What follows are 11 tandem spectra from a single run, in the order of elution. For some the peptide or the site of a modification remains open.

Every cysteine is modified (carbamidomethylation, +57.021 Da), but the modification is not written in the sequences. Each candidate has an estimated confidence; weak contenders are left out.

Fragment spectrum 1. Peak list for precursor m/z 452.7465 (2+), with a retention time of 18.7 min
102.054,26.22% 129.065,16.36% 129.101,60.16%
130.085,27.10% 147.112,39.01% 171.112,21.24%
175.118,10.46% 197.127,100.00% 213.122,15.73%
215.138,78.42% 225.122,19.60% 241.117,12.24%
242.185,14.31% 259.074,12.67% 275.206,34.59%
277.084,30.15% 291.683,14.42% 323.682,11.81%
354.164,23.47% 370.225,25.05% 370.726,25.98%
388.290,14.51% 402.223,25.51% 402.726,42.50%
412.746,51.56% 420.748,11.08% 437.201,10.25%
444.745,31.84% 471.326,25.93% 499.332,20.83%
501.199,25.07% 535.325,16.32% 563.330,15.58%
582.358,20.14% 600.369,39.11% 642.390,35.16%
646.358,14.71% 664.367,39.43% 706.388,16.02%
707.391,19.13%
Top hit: TPE(me)LM(ox)RK, probability 0.40
Fragment annotation: 129.10: y1-H2O | 130.09: y1-NH3 | 147.11: y1 | 171.11: a2 | 370.23: y6-CH4SO++ | 402.22: y6++ | 420.75: p-CH4SO++ | 499.33: y4-CH4SO | 563.33: y4 | 642.39: y5-CH4SO | 706.39: y5

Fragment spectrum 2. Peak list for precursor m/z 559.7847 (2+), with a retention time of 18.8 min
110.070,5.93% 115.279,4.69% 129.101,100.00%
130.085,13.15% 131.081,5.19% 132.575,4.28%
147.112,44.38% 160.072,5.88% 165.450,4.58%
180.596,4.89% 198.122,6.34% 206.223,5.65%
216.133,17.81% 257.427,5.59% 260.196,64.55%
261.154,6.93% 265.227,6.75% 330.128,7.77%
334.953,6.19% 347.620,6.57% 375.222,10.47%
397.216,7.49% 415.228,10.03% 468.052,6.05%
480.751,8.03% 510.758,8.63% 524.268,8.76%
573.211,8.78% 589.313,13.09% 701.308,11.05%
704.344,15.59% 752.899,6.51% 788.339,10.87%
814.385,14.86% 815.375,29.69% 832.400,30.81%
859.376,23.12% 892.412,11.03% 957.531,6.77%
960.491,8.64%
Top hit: ASKQDE(me)ADIK, probability 0.85
Fragment annotation: 129.10: y1-H2O | 130.09: y1-NH3 | 131.08: a2 | 147.11: y1 | 198.12: int SK-H2O | 216.13: int SK | 260.20: y2 | 330.13: int DE(me)A | 375.22: y3 | 397.22: b4-H2O | 415.23: b4 | 480.75: y8++ | 524.27: y9++ | 589.31: y5 | 704.34: y6 | 814.39: y7-H2O | 815.38: y7-NH3 | 832.40: y7 | 859.38: b8 | 960.49: y8

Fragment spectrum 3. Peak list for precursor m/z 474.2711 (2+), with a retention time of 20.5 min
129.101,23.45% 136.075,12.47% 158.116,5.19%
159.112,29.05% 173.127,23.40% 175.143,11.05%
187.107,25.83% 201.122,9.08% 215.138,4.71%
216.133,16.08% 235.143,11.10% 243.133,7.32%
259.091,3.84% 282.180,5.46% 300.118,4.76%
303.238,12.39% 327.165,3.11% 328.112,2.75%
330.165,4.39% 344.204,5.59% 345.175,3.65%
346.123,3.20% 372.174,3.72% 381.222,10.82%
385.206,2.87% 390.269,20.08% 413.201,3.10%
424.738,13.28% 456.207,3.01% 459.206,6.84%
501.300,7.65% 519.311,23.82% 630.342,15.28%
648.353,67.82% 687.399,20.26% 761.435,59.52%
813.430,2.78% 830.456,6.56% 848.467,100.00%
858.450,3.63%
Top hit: VSIEESKK(me2), probability 0.65; alternatively VSIEESK(me2)K, probability 0.25
Fragment annotation (top candidate): 158.12: y1-NH3 | 159.11: a2 | 173.13: int SI-CO | 175.14: y1 | 187.11: b2 | 201.12: int SI | 215.14: int IE-CO | 216.13: int SK | 243.13: int IE | 259.09: int EE | 282.18: b3-H2O | 303.24: y2 | 327.17: int ESK-H2O | 328.11: int EES-H2O | 330.17: int SIE | 345.18: int ESK | 346.12: int EES | 372.17: int IEE | 381.22: y6++ | 390.27: y3 | 424.74: y7++ | 459.21: int SIEE | 501.30: y4-H2O | 519.31: y4 | 630.34: y5-H2O | 648.35: y5 | 761.44: y6 | 830.46: y7-H2O | 848.47: y7

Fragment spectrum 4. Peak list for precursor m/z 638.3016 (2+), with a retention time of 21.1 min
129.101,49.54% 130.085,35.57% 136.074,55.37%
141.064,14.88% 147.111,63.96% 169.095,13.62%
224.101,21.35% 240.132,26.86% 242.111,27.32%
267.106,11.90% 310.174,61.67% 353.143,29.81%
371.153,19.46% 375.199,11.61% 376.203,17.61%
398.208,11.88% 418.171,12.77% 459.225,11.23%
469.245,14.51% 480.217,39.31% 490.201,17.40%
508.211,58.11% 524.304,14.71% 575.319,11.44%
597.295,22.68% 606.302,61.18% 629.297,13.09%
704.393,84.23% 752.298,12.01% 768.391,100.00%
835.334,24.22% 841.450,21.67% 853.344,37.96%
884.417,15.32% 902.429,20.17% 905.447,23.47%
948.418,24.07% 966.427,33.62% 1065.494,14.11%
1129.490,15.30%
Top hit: (+26)-GGTEHPM(ox)TLYK, probability 0.65; alternatively (+26)-GGTEHP(ox)MTLYK, probability 0.15
Fragment annotation (top candidate): 129.10: y1-H2O | 130.09: y1-NH3 | 136.07: immonium Y | 141.06: b2 | 147.11: y1 | 224.10: b3-H2O | 242.11: b3 | 267.11: int EH | 310.17: y2 | 353.14: b4-H2O | 371.15: b4 | 418.17: b8-H2O++ | 459.23: int PM(ox)TL | 480.22: a5 | 490.20: b5-H2O | 508.21: b5 | 524.30: y4 | 606.30: p-CH4SO++ | 629.30: p-H2O++ | 704.39: y6-CH4SO | 752.30: b7 | 768.39: y6 | 835.33: b8-H2O | 841.45: y7-CH4SO | 853.34: b8 | 902.43: b9-CH4SO | 905.45: y7 | 948.42: b9-H2O | 966.43: b9 | 1065.49: b10-CH4SO | 1129.49: b10

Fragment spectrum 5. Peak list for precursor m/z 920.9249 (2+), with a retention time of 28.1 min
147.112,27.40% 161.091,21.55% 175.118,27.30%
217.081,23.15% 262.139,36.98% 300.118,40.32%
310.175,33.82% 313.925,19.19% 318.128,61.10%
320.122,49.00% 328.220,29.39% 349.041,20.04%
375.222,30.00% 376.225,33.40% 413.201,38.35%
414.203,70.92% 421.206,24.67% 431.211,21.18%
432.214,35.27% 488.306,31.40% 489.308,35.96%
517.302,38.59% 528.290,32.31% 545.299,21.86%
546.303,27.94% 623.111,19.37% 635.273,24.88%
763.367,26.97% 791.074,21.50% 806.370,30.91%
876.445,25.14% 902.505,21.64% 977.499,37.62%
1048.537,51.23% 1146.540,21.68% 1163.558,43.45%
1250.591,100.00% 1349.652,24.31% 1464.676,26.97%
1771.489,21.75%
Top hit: TSSTDVSDATIKEW(ox)ER, probability 0.70
Fragment annotation: 161.09: a2 | 175.12: y1 | 635.27: y4 | 763.37: y5 | 876.45: y6 | 977.50: y7 | 1048.54: y8 | 1146.54: y9-NH3 | 1163.56: y9 | 1250.59: y10 | 1349.65: y11 | 1464.68: y12

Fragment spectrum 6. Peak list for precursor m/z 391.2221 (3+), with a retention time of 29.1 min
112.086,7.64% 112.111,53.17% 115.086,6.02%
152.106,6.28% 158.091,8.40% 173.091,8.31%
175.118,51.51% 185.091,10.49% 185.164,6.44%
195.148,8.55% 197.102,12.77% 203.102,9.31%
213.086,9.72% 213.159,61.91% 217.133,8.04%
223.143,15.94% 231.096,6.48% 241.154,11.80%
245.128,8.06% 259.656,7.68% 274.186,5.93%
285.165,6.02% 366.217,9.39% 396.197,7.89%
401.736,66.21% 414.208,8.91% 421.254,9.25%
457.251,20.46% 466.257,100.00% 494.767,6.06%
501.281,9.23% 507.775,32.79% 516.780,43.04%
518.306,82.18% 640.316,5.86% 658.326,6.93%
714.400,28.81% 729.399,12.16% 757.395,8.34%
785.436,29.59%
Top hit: (+26)-ITEAGRPFVR, probability 0.90
Fragment annotation: 112.09: immonium R-NH3 | 112.11: a1 | 158.09: y1-NH3 | 175.12: y1 | 203.10: int TE-CO | 213.09: int TE-H2O | 213.16: a2 | 217.13: int PF-CO | 223.14: b2-H2O | 231.10: int TE | 241.15: b2 | 245.13: int PF | 259.66: y4++ | 274.19: y2 | 285.17: int AGR | 366.22: y6++ | 401.74: y7++ | 414.21: int EAGR | 421.25: y3 | 457.25: y8-H2O++ | 466.26: y8++ | 501.28: y4-NH3 | 507.78: y9-H2O++ | 516.78: y9++ | 518.31: y4 | 714.40: y6-NH3 | 785.44: y7-NH3

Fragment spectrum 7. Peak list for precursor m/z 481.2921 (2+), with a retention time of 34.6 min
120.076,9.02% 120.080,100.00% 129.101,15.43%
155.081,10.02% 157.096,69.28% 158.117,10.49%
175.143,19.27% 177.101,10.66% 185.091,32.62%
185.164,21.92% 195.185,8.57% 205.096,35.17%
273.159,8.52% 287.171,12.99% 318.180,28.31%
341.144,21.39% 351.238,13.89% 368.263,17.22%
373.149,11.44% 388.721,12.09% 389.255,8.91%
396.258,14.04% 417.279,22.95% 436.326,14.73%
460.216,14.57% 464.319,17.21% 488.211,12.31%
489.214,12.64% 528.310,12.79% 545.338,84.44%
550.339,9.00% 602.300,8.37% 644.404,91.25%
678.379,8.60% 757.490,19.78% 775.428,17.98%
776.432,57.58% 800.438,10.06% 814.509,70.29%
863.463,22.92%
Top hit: FGLVQITR(me2), probability 0.85
Fragment annotation: 120.08: immonium F | 177.10: a2 | 205.10: b2 | 287.17: y2-NH3 | 318.18: b3 | 417.28: y3 | 528.31: y4-NH3 | 545.34: y4 | 644.40: y5 | 757.49: y6 | 814.51: y7

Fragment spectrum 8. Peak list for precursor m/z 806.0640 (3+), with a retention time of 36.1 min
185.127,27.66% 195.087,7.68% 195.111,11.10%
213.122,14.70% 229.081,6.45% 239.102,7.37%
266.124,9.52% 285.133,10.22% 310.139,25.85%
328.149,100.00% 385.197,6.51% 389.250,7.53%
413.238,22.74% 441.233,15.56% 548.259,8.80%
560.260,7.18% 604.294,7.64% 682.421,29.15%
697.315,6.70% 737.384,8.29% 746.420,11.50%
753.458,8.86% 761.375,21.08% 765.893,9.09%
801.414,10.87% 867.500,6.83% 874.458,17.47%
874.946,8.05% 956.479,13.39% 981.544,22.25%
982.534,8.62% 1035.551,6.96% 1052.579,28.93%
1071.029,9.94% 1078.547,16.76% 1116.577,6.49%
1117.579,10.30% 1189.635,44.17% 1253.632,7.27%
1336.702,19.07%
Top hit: (+26)-VSDIYFAGHFHANNAPM(ox)ILTR, probability 0.40
Fragment annotation: 185.13: a2 | 195.11: b2-H2O | 213.12: b2 | 266.12: int AGH | 310.14: b3-H2O | 328.15: b3 | 389.25: y3 | 413.24: a4 | 441.23: b4 | 604.29: b5 | 682.42: y6-CH4SO | 746.42: y6 | 753.46: y7-CH4SO | 867.50: y8-CH4SO | 981.54: y9-CH4SO | 1052.58: y10-CH4SO | 1116.58: y10 | 1189.64: y11-CH4SO | 1253.63: y11 | 1336.70: y12-CH4SO

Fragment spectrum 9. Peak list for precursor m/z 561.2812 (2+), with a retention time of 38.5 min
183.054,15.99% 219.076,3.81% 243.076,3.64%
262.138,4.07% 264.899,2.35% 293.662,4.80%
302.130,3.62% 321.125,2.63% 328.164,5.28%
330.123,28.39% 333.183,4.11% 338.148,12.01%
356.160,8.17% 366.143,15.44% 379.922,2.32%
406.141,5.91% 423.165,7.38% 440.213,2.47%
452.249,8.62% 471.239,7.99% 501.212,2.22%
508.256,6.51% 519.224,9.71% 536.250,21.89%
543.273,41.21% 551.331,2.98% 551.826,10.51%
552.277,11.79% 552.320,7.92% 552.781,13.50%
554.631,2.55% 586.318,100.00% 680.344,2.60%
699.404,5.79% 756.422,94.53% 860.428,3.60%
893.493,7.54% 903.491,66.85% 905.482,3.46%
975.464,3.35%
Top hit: W(diox)FGLPNIDK, probability 0.90
Fragment annotation: 262.14: y2 | 293.66: y5++ | 338.15: a2 | 366.14: b2 | 423.17: b3 | 440.21: int PNID | 452.25: y8++ | 508.26: a4 | 536.25: b4 | 552.28: p-H2O++ | 552.78: p-H2O++ 13C | 586.32: y5 | 699.40: y6 | 756.42: y7 | 860.43: b7 | 903.49: y8

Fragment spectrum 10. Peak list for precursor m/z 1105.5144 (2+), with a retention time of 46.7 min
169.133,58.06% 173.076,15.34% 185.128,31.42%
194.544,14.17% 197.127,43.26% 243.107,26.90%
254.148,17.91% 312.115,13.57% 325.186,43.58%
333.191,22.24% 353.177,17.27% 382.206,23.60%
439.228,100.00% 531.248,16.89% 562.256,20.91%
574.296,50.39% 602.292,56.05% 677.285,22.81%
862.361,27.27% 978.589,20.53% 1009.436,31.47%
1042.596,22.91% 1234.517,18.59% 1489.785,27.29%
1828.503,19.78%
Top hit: (+26)-VAQGGYLMLNQFANDDNWK, probability 0.90
Fragment annotation: 169.13: a2 | 197.13: b2 | 243.11: int NQ | 325.19: b3 | 333.19: y2 | 382.21: b4 | 439.23: b5 | 562.26: y4 | 574.30: a6 | 602.29: b6 | 677.29: y5 | 862.36: y7 | 1009.44: y8 | 1234.52: y10-NH3

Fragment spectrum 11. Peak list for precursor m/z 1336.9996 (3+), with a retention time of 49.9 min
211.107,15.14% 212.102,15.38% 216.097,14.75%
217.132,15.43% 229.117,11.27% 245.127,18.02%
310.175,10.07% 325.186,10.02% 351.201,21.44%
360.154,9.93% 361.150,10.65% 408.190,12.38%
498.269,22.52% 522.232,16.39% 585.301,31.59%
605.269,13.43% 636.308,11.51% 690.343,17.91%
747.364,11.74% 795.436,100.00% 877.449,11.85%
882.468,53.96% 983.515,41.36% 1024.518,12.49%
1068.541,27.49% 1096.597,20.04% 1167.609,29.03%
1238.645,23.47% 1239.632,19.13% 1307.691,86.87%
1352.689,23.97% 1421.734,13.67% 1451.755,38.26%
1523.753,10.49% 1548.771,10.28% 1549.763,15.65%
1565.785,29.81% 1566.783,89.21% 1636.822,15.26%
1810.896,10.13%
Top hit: (+26)-TTVTNFGLAHVANVDPFYNTALAGSNPNLTSPLSFGFK, probability 0.70
Fragment annotation: 211.11: b2-H2O | 212.10: int NP | 216.10: int TN | 217.13: int PF-CO | 229.12: b2 | 245.13: int PF | 310.18: b3-H2O | 325.19: int PNL | 351.20: y3 | 360.15: int DPF | 408.19: int PFY | 498.27: y4 | 522.23: int PFYN | 585.30: y5 | 690.34: b6 | 747.36: b7 | 795.44: y7 | 882.47: y8 | 983.52: y9 | 1068.54: b10 | 1096.60: y10 | 1167.61: b11 | 1238.65: b12 | 1307.69: y12 | 1352.69: b13 | 1421.73: y13 | 1451.76: b14 | 1548.77: b15-H2O | 1549.76: b15-NH3 | 1565.79: y15 | 1566.78: b15 | 1636.82: y16 | 1810.90: b17

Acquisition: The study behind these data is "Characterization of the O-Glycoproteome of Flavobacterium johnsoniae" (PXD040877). Material from Flavobacterium johnsoniae UW101 was analysed. Experimental condition: strain: UW101; material: soluble fraction; extract: SDS-PAGE gel bands, trypsin digest. Protease: trypsin. MS instrument: Orbitrap Fusion Lumos.